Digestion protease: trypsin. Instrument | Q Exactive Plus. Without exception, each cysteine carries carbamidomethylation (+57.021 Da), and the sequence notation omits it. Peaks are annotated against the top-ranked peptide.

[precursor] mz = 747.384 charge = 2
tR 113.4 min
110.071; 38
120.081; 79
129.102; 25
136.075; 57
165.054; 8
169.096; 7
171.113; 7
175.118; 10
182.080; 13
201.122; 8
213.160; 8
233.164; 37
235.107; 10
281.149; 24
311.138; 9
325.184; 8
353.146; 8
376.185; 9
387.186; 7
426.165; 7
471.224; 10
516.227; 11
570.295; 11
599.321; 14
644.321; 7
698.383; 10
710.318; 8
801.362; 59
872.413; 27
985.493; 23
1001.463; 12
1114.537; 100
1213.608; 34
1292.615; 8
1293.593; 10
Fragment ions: 1114.537: b(10), 136.075: imm(Y), 1213.608: b(11), 872.413: b(8), 281.149: y(2), 985.493: b(9), 182.080: y(1), 570.295: int PMIEV, 516.227: b(5), 471.224: int PMIE, 644.321: b(6), 387.186: b(4), 171.113: int GI
Plausible peptides: {"SGIEEKPMIEVVY": "99%"}
Mods: none; Formula: C67H108N14O22S; Share of listed intensity explained: 46%; Cleavages seen: 8 of 12; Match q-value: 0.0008; Source protein: Heat shock 70 kDa protein (PBANKA_0711900, A0A509AK78); Taxon: Plasmodium berghei; Termini: one end was not made by the enzyme; Order taken from the database: S1-E4, P7-M8